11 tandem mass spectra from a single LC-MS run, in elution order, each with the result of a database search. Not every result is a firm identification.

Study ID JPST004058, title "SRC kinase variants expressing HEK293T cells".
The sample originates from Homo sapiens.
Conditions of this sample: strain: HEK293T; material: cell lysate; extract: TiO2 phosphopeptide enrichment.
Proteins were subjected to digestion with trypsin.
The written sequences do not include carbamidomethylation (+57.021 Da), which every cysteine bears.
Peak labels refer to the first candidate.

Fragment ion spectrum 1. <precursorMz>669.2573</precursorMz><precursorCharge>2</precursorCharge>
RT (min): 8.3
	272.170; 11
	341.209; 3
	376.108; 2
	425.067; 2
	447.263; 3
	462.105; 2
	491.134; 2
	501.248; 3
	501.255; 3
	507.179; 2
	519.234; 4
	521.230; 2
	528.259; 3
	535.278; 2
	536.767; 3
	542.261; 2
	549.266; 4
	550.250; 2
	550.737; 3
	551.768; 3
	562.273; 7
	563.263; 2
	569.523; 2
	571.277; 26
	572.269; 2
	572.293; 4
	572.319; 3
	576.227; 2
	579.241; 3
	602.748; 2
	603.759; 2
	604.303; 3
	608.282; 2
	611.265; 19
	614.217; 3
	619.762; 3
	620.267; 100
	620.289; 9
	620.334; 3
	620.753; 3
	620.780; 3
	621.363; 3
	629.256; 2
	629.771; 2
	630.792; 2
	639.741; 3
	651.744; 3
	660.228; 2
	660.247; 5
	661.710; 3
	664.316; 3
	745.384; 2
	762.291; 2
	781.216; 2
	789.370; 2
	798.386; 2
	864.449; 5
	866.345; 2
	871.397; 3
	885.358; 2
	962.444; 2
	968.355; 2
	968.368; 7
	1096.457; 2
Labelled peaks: y2 272.170 | b3 376.108 | y9-H3PO4++ 501.248 | y5-H3PO4 535.278 | y10-H3PO4++ 536.767 | b5 576.227 | precursor-H3PO4++ 620.267 | precursor-H2O++ 660.247 | y6-H3PO4 664.316 | y6 762.291 | y8-H3PO4 864.449 | b9-H3PO4 968.368
Best candidate: S[Phospho]AHTVEHGS[Phospho]PR (prob. 98%)
Molecular formula: C48H78N18O23P2; Observed mass: 1336.500 Da

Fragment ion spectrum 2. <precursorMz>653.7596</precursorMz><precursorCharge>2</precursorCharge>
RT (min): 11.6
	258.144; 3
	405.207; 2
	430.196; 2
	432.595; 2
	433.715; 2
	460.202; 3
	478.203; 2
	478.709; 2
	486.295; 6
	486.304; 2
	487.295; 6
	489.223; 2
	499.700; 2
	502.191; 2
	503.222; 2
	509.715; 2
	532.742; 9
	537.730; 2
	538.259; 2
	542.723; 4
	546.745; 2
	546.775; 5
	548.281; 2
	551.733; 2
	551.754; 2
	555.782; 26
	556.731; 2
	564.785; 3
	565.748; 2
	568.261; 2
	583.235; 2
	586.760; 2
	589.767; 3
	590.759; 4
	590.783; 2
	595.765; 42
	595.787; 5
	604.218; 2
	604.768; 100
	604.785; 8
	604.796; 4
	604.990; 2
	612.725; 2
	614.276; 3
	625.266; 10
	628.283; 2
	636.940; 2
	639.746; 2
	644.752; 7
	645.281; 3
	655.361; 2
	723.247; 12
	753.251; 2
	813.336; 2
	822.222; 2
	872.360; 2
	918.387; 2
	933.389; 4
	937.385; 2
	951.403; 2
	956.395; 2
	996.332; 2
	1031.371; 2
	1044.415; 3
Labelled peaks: y2-H2O 258.144 | y7++ 433.715 | y4 486.295 | y8-H2O++ 489.223 | y9-H3PO4++ 532.742 | precursor-H3PO4++ 604.768 | precursor-H2O++ 644.752 | b7-H3PO4 723.247 | b9-H3PO4 933.389 | b9 1031.371
Best candidate: GSS[Phospho]ERGS[Phospho]PIEK (prob. 85%) / something unlisted (prob. 15%)
Molecular formula: C46H81N15O25P2; Observed mass: 1305.505 Da

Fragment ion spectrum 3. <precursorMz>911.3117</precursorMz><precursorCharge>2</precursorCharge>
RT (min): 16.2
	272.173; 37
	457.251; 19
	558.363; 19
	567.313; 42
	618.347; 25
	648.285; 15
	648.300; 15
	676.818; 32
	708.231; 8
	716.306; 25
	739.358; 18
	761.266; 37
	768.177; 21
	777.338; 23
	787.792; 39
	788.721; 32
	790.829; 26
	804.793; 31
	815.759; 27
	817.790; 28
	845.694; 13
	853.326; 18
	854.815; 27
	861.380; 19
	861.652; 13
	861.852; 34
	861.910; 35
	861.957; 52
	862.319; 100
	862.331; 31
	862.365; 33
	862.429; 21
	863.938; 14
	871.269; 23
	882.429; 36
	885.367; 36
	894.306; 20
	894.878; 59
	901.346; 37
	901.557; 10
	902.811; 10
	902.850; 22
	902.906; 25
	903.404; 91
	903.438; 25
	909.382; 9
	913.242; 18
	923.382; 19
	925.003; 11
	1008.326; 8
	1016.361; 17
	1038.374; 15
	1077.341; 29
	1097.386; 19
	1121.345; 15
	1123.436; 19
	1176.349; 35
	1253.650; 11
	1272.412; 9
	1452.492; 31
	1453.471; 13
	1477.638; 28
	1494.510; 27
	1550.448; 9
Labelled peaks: y2 272.173 | y6-H3PO4 716.306 | y11++ 761.266 | precursor-H3PO4++ 862.319 | b7 871.269 | precursor-NH3++ 902.811 | b8 1008.326 | y8 1038.374 | b9-H3PO4 1077.341 | b12-H3PO4 1452.492 | b12 1550.448
Best candidate: GDQCCYSHS[Phospho]PPT[Phospho]PR (prob. 90%)
Molecular formula: C67H102N22O30P2S2; Observed mass: 1820.609 Da

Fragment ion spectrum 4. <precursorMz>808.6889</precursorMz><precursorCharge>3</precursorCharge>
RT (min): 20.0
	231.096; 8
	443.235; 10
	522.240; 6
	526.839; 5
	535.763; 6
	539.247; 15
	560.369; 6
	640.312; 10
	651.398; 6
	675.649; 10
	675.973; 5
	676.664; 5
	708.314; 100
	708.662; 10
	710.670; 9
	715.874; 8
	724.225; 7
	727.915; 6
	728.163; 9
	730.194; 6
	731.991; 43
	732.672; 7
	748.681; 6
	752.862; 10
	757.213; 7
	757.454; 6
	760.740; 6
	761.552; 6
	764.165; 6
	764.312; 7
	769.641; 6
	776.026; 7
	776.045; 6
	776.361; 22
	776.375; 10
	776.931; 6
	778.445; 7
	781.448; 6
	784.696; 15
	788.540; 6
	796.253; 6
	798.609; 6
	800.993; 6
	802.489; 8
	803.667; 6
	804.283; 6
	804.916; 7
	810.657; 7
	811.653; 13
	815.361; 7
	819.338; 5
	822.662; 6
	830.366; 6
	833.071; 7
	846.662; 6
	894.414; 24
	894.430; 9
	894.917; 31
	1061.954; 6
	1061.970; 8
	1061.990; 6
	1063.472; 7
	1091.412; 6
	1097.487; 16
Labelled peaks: b2 231.096 | y4 443.235 | b6-H3PO4 539.247 | y20+++ 708.314 | y21+++ 731.991 | y14++ 752.862 | precursor-H3PO4+++ 776.026 | y17++ 894.414 | y17++ isotope 894.917 | y20++ 1061.970 | y21++ 1097.487
Best candidate: TEAPGT[Phospho]PEGPEPERPSPGDGNPR (prob. 60%) / something unlisted (prob. 40%)
Observed mass: 2423.045 Da

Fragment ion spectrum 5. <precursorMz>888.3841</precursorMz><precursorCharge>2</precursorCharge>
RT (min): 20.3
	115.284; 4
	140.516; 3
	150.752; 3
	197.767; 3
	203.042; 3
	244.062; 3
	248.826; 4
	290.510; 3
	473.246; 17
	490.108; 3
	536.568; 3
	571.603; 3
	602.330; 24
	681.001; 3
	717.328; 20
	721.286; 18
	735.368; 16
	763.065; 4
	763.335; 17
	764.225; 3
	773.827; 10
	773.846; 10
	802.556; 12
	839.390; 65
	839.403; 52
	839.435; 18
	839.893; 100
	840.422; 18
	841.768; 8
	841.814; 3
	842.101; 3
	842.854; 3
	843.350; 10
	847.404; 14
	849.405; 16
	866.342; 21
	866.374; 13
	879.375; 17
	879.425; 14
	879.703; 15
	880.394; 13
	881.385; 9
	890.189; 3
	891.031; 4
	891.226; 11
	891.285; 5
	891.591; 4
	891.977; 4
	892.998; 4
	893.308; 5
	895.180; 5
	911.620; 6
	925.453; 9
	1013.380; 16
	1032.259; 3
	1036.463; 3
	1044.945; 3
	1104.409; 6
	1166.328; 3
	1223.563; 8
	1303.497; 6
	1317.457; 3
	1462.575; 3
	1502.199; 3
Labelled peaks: b4 473.246 | y5 602.330 | y12++ 773.827 | precursor-H3PO4++ 839.390 | precursor-H3PO4++ isotope 839.893 | precursor-H2O++ 879.375 | b10 1303.497
Best candidate: TQRSEEY[Phospho]EAEGQLR (prob. 60%) / TQRS[Phospho]EEYEAEGQLR (prob. 25%) / something unlisted (prob. 15%)
Same sequence; the site is what is uncertain.
Observed mass: 1774.754 Da

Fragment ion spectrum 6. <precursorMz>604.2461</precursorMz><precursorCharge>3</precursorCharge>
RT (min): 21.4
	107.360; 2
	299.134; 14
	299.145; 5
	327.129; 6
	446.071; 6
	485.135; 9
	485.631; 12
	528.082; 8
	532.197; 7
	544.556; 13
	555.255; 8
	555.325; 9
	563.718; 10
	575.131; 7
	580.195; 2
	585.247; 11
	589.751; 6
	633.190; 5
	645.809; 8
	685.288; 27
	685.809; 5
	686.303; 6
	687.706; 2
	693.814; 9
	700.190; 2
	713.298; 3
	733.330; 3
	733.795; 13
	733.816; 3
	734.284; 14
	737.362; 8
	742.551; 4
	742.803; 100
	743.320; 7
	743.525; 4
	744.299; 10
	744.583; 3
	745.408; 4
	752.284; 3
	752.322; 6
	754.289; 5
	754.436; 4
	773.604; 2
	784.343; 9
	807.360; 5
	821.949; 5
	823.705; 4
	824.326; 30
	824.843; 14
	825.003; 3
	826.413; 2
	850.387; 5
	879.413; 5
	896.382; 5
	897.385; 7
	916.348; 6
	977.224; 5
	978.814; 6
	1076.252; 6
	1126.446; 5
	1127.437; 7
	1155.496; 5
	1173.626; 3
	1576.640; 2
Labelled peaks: a2 299.134 | b2 327.129 | y4 532.197 | y10++ 563.718 | b5 685.288 | y13-H2O++ 733.795 | y13-NH3++ 734.284 | y13++ 742.803 | y6 752.284 | y14++ 824.326 | b8 896.382 | y10 1126.446
Best candidate: YYDSRPGGYGYGY[Phospho]GR (prob. 75%) / YYDSRPGGYGY[Phospho]GYGR (prob. 10%) / something unlisted (prob. 15%)
Same sequence; the site is what is uncertain.
Observed mass: 1809.716 Da

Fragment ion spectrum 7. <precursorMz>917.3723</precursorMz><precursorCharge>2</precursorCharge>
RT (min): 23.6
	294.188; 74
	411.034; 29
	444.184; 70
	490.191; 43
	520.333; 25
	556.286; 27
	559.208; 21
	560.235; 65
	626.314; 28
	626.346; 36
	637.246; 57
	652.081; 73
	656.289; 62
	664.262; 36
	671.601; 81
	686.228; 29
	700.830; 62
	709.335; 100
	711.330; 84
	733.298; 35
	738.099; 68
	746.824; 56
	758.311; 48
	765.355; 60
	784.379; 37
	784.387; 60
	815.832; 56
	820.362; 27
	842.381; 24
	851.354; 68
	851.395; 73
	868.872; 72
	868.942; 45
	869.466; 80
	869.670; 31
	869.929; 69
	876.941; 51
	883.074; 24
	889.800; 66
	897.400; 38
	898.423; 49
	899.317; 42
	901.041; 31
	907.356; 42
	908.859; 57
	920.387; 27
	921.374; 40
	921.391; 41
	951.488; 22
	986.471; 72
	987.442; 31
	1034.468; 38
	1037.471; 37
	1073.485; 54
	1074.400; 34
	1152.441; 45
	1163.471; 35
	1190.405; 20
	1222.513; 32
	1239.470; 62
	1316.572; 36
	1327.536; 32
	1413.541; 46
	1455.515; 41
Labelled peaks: b5-H2O 490.191 | y6 626.314 | b7-H2O 664.262 | y8 784.387 | y9 898.423 | precursor-NH3++ 908.859 | y11 1152.441 | b12-H2O 1190.405 | y12 1239.470 | y14 1413.541
Best candidate: GFDTSSSSS[Phospho]NSAASSSFK (prob. 35%) / GFDTSSSS[Phospho]SNSAASSSFK (prob. 25%) / GFDTSSS[Phospho]SSNSAASSSFK (prob. 25%) / something unlisted (prob. 15%)
Same sequence; the site is what is uncertain.
Observed mass: 1832.730 Da

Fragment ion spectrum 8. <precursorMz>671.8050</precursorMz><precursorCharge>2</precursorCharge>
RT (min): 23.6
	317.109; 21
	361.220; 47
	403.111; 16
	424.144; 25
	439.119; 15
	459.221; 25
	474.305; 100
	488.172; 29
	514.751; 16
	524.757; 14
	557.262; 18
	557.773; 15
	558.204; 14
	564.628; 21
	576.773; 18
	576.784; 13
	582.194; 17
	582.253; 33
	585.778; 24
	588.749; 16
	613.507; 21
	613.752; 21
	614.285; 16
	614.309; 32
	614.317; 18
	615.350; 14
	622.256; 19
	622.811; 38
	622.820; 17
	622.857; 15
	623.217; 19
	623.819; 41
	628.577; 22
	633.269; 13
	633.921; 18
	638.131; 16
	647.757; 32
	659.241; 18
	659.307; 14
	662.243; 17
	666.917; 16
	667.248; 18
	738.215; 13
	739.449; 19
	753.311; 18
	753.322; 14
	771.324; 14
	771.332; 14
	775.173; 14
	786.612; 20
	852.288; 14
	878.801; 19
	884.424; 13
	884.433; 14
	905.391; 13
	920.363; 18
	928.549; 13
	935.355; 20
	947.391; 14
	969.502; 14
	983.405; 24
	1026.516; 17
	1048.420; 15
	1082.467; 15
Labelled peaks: b4 317.109 | y3 361.220 | y4 474.305 | b6 488.172 | y10++ 557.262 | y11-H2O++ 576.773 | y11++ 585.778 | y12++ 614.285 | precursor-H3PO4++ 622.811 | b8-H2O 738.215 | b9-H3PO4 771.324 | b9-NH3 852.288 | b10-H3PO4 884.424 | y9 1026.516
Best candidate: DGGSGNS[Phospho]TIIVSR (prob. 70%) / DGGSGNST[Phospho]IIVSR (prob. 25%)
Same sequence; the site is what is uncertain.
Observed mass: 1341.595 Da

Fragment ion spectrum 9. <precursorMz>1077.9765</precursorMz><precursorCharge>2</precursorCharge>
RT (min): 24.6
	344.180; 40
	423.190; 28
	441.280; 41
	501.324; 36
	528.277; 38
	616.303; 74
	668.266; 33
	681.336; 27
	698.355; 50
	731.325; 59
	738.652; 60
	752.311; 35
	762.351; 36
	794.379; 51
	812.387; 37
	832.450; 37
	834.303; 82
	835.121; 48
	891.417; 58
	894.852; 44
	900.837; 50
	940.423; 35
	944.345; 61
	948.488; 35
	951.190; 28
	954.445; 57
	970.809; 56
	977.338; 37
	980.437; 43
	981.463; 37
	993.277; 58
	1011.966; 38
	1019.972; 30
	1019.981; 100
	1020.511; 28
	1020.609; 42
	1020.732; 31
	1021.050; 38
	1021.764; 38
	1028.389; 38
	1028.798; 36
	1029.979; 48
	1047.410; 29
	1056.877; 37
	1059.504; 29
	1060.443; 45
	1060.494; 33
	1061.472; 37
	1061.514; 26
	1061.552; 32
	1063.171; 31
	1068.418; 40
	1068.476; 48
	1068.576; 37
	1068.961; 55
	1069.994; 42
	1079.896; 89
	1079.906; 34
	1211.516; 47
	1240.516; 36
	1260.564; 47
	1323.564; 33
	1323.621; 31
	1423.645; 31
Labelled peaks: b5 528.277 | y6 616.303 | y7 731.325 | b8-H3PO4 812.387 | y10 1059.504 | precursor-H2O++ 1068.961 | b12 1323.564
Best candidate: NQVVSST[Phospho]NGELNTDDPTAGR (prob. 40%) / NQVVSS[Phospho]TNGELNTDDPTAGR (prob. 25%) / NQVVS[Phospho]STNGELNTDDPTAGR (prob. 20%)
Same sequence; the site is what is uncertain.
Observed mass: 2153.938 Da

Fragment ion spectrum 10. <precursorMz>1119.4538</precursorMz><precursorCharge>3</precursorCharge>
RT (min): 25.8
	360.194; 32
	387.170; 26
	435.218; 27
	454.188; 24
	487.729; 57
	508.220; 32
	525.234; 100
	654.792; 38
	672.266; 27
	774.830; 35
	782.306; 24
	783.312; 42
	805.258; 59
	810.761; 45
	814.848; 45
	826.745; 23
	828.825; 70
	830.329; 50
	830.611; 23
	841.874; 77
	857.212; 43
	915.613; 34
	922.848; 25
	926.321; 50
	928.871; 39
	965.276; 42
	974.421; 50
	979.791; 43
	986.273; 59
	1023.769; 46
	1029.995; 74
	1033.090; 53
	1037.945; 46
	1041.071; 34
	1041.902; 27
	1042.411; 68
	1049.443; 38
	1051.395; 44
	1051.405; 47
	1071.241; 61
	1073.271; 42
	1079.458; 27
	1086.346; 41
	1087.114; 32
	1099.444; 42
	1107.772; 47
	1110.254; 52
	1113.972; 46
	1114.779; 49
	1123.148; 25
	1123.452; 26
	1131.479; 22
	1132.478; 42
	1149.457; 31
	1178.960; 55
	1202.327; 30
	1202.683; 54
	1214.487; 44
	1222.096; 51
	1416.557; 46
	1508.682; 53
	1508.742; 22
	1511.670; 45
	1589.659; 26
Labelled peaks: b5 454.188 | y10++ 487.729 | b6 525.234 | y13++ 672.266 | y16++ 828.825 | y18++ 928.871 | y20++ 1041.902 | b11-NH3 1042.411 | y11-H2O 1123.452 | y23++ 1149.457 | y28++ 1416.557
Best candidate: [Gln->pyro-Glu]-QPGSTAQYDAGAGSPEAEPTDSDS[Phospho]PPSSSADASR (prob. 25%) / [Gln->pyro-Glu]-QPGSTAQYDAGAGSPEAEPTDSDSPPSS[Phospho]SADASR (prob. 10%) / [Gln->pyro-Glu]-QPGSTAQYDAGAGSPEAEPTDS[Phospho]DSPPSSSADASR (prob. 10%) / [Gln->pyro-Glu]-QPGSTAQYDAGAGSPEAEPTDSDSPPS[Phospho]SSADASR (prob. 5%) / something unlisted (prob. 50%)
Same sequence; the site is what is uncertain.
Observed mass: 3355.340 Da

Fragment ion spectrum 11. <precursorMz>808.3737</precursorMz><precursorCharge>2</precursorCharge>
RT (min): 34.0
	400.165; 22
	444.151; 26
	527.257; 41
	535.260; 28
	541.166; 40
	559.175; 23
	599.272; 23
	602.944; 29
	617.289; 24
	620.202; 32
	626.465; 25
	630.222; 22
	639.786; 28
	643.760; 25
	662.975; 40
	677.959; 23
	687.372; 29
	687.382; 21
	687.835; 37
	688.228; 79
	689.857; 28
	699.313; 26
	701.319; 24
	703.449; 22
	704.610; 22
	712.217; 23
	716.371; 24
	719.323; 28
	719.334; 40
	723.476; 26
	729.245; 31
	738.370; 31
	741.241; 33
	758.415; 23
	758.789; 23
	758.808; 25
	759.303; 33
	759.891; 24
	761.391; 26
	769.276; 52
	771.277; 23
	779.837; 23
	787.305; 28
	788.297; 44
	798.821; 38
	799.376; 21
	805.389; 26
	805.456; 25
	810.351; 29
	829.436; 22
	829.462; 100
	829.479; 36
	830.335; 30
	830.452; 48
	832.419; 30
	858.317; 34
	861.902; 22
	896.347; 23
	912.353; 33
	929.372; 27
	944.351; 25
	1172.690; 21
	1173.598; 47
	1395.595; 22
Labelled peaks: b3 444.151 | b4-H2O 541.166 | b4 559.175 | y6 687.382 | b5 688.228 | y12-H2O++ 699.313 | y7 758.415 | a6 759.303 | b6-H2O 769.276 | b6 787.305 | precursor-H2O++ 799.376 | y8 829.462 | a7 830.335 | b7 858.317 | b8 929.372
Best candidate: SLY[Phospho]DEVAAQGEVVR (prob. 90%)
Molecular formula: C66H107N18O27P; Observed mass: 1614.733 Da